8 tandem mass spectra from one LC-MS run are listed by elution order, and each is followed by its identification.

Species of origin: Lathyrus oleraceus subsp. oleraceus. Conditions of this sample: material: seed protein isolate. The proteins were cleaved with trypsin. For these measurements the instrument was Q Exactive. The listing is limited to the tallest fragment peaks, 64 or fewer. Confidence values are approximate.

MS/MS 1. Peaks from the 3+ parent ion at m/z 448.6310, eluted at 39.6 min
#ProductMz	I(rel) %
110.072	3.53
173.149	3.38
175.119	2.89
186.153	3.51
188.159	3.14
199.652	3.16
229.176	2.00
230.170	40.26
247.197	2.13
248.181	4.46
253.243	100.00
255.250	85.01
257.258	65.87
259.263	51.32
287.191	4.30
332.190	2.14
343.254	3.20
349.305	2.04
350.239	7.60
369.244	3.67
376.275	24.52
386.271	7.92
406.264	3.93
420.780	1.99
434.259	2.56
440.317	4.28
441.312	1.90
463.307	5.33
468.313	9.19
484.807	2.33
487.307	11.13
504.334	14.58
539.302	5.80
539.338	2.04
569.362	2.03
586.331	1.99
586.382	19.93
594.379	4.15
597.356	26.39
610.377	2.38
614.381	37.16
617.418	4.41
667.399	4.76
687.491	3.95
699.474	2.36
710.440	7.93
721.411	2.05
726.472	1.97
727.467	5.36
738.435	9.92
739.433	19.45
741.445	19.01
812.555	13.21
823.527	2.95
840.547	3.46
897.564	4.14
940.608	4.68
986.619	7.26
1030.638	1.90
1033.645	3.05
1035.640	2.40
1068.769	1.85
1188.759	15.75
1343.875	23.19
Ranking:
1. (+229.16)-RVELLQK(+229.16) [0.98]
Matched intensity: 35%
What each peak is: 230.170 is whole tag | 614.381 is b3 | 597.356 is b3-NH3 | 376.275 is y1 | 1343.875 is prec | 586.382 is a3 | 504.334 is y2 | 812.555 is a5 | 487.307 is y2-NH3 | 468.313 is b2-NH3 | 710.440 is b4-NH3 | 386.271 is b1 | 727.467 is b4 | 940.608 is y6-H2O | 617.418 is y3 | 840.547 is b5 | 823.527 is b5-NH3 | 699.474 is a4 | 484.807 is b6++ | 420.780 is b5++

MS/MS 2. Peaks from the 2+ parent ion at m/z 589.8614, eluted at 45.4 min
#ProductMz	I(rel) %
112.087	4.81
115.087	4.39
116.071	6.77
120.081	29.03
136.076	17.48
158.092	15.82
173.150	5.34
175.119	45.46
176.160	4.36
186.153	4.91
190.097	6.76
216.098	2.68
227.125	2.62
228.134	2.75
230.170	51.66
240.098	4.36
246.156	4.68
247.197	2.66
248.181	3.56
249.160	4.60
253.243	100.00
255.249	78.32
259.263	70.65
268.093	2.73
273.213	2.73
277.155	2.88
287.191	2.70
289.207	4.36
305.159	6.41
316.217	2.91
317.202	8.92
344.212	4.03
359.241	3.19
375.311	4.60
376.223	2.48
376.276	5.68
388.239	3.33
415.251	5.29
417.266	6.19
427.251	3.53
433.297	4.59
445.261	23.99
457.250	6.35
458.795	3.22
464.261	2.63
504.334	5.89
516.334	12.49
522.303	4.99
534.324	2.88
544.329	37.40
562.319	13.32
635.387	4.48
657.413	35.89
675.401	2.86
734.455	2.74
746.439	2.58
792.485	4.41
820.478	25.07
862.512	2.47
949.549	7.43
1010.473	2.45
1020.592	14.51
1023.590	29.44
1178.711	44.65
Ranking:
1. (+229.16)-SQVLYLAR [0.99]
Matched intensity: 44%
What each peak is: 230.170 is whole tag | 175.119 is y1 | 1178.711 is prec | 544.329 is b3 | 657.413 is b4 | 820.478 is b5 | 445.261 is b2 | 136.076 is imm Y | 158.092 is y1-NH3 | 516.334 is a3 | 317.202 is b1 | 417.266 is a2 | 522.303 is y4 | 112.087 is imm R-NH3 | 246.156 is y2 | 635.387 is y5 | 792.485 is a5 | 289.207 is a1 | 427.251 is b2-H2O | 359.241 is y3 | 734.455 is y6 | 376.223 is internal VLY | 862.512 is y7

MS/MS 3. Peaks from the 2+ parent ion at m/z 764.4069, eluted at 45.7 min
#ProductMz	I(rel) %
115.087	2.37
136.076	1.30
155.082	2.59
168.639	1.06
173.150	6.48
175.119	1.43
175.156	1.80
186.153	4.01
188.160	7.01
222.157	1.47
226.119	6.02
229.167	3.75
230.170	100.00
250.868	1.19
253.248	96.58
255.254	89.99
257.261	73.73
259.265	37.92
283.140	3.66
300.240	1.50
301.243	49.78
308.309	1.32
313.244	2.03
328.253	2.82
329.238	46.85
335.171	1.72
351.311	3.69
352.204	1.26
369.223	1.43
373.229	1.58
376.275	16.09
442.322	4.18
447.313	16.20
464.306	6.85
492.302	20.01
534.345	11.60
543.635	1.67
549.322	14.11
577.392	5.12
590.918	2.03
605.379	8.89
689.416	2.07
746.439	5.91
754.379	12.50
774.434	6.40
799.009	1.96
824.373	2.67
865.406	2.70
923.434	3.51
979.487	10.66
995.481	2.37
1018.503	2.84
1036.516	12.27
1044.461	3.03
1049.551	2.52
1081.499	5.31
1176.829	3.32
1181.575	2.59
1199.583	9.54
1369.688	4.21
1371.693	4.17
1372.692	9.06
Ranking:
1. [+229.1629]-VYGPQC[+45.9877]ASAK[+229.1629] [0.90]
What each peak is: 230.170 is whole tag | 301.243 is a1 | 329.238 is b1 | 492.302 is b2 | 447.313 is y2 | 376.275 is y1 | 549.322 is b3 | 754.379 is y5 | 1036.516 is y8 | 534.345 is y3 | 979.487 is y7 | 1199.583 is y9 | 605.379 is y4 | 464.306 is a2 | 774.434 is b5 | 746.439 is a5 | 1081.499 is b8 | 283.140 is internal GPQ | 923.434 is b6 | 1018.503 is y8-H2O | 865.406 is y6-NH3 | 1181.575 is y9-H2O | 136.076 is imm Y

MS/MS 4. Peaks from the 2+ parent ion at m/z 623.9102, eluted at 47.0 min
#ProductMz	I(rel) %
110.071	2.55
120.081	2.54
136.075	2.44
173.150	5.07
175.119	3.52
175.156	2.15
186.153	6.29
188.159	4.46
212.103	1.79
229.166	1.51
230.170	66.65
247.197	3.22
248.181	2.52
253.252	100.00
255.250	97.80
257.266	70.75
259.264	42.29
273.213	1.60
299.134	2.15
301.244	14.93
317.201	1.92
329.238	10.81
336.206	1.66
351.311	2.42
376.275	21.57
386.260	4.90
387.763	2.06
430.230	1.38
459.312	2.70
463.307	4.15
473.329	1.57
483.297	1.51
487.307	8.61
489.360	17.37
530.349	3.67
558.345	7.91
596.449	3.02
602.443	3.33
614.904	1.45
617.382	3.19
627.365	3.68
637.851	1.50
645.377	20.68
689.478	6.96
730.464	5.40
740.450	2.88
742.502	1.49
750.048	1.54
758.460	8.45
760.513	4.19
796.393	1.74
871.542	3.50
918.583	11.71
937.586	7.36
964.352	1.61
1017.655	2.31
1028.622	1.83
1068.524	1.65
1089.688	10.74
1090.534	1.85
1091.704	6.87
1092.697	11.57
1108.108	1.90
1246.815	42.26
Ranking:
1. (+229.16)-VGTASIIK(+229.16) [0.99]
Matched intensity: 40%
What each peak is: 230.170 is whole tag | 1246.815 is prec | 376.275 is y1 | 645.377 is b5 | 489.360 is y2 | 301.244 is a1 | 918.583 is y7 | 329.238 is b1 | 487.307 is b3 | 758.460 is b6 | 558.345 is b4 | 689.478 is y4 | 730.464 is a6 | 386.260 is b2 | 760.513 is y5 | 627.365 is b5-H2O | 530.349 is a4 | 871.542 is b7 | 602.443 is y3 | 617.382 is a5 | 740.450 is b6-H2O | 459.312 is a3 | 742.502 is y5-H2O | 614.904 is prec-H2O++

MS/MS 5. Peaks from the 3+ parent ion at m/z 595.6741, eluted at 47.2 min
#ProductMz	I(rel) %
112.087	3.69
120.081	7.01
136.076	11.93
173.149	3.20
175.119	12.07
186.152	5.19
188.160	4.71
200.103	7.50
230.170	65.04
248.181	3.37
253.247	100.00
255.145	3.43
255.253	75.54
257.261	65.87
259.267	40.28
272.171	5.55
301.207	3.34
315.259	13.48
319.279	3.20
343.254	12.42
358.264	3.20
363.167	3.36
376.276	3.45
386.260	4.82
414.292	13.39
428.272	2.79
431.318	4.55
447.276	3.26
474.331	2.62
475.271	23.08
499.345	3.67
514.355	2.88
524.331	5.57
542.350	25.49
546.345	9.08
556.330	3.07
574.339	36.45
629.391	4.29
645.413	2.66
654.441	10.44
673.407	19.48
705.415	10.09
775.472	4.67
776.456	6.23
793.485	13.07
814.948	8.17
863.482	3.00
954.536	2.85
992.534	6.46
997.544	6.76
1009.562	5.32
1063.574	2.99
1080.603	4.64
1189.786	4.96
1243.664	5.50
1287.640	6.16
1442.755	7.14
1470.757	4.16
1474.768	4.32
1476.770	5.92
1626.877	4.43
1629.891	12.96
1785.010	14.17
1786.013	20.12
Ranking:
1. (+229.16)-IAQYASEFNK(+229.16)R [0.99]
Matched intensity: 34%
What each peak is: 230.170 is whole tag | 542.350 is b3 | 1786.013 is prec 13C | 1785.010 is prec | 315.259 is a1 | 414.292 is b2 | 793.485 is y4 | 343.254 is b1 | 175.119 is y1 | 136.076 is imm Y | 705.415 is b4 | 1442.755 is y10 | 120.081 is imm F | 776.456 is b5 | 1243.664 is y8 | 1009.562 is y6 | 775.472 is y4-H2O | 1080.603 is y7 | 629.391 is y3-NH3 | 112.087 is imm R-NH3 | 363.167 is internal AQY | 863.482 is b6 | 1063.574 is y7-NH3 | 514.355 is a3

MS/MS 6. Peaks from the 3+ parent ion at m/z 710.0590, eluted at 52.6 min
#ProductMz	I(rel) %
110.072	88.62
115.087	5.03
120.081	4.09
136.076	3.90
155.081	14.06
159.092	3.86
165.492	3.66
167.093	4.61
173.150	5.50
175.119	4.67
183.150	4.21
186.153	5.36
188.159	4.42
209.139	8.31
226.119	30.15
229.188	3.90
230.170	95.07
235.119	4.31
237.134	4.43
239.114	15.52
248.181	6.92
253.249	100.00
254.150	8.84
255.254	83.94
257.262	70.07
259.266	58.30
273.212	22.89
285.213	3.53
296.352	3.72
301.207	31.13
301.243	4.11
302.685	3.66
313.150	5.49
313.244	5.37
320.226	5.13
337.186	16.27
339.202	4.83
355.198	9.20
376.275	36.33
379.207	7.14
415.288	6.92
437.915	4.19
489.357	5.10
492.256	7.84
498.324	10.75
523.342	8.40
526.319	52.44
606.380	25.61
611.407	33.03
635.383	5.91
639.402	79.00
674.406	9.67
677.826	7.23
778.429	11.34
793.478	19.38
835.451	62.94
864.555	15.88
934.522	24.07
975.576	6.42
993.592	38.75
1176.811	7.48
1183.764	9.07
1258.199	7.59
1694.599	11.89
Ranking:
1. (+229.16)-APQIPGVTHVGGDM(+15.99)FK(+229.16) [0.90]
Matched intensity: 54%
What each peak is: 230.170 is whole tag | 110.072 is imm H | 639.402 is b4 | 835.451 is y6-CH4SO | 526.319 is b3 | 993.592 is b8 | 376.275 is y1 | 611.407 is a4 | 301.207 is b1 | 606.380 is y3-CH4SO | 934.522 is y7-CH4SO | 273.212 is a1 | 793.478 is b6 | 778.429 is y5-CH4SO | 498.324 is a3 | 355.198 is internal PGVT | 254.150 is internal PGV | 523.342 is y2 | 492.256 is internal PGVTH | 975.576 is b8-H2O | 339.202 is internal PQI | 120.081 is imm F

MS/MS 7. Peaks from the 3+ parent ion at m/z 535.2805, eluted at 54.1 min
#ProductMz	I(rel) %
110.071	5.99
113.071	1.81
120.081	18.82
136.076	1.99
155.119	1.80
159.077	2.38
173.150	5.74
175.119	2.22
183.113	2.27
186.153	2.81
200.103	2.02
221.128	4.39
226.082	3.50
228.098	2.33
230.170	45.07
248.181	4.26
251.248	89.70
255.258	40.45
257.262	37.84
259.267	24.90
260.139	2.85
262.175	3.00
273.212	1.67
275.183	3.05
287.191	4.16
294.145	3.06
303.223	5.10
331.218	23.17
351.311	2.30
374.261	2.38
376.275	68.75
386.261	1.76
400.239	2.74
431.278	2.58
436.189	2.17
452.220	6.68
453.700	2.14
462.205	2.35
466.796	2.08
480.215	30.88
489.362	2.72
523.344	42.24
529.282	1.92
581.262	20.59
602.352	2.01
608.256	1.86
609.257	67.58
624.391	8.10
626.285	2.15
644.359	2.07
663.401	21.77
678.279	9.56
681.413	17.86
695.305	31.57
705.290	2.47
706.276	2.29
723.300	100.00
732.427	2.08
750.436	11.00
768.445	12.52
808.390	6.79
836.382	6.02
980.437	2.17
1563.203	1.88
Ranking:
1. [+229.1629]-TC[+45.9877]ENLSGTFK[+229.1629] [0.90]
What each peak is: 723.300 is b4 | 376.275 is y1 | 609.257 is b3 | 230.170 is whole tag | 523.344 is y2 | 695.305 is a4 | 480.215 is b2 | 331.218 is b1 | 663.401 is y4-H2O | 581.262 is a3 | 120.081 is imm F | 681.413 is y4 | 768.445 is y5 | 750.436 is y5-H2O | 624.391 is y3 | 808.390 is a5 | 452.220 is a2 | 836.382 is b5 | 303.223 is a1 | 262.175 is y2++ | 705.290 is b4-H2O | 159.077 is internal GT | 462.205 is b2-H2O | 706.276 is b4-NH3 | 980.437 is b7

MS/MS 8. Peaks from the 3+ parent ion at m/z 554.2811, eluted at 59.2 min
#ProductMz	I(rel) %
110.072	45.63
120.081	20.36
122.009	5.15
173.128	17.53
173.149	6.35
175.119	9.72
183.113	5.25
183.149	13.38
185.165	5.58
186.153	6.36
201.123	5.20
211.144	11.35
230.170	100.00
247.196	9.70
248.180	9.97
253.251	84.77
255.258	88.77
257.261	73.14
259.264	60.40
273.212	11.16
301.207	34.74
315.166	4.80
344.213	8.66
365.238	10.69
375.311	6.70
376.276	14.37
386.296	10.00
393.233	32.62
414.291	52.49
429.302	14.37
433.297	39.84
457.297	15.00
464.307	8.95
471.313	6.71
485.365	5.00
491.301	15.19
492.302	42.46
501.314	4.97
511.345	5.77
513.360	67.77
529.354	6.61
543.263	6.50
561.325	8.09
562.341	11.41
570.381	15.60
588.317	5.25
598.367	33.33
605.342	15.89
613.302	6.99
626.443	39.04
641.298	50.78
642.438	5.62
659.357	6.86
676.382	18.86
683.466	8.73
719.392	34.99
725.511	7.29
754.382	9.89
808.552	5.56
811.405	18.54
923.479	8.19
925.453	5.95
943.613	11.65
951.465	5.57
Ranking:
1. [+229.1629]-YVC[+45.9877]LGNMNK[+229.1629]D [0.90]
What each peak is: 230.170 is whole tag | 641.298 is b3 | 492.302 is b2 | 393.233 is b1 | 811.405 is b5 | 605.342 is y3 | 491.301 is y2 | 365.238 is a1 | 754.382 is b4 | 464.307 is a2 | 613.302 is a3 | 925.453 is b6 | 588.317 is y3-NH3
Likely co-fragmented peptide: (+229.16)-GGLFDFGHPLVNR [z=3] - 175.119 is y1 | 344.213 is b2 | 457.297 is b3 | 501.314 is y4 | 598.367 is y5 | 719.392 is b5 | 923.479 is b7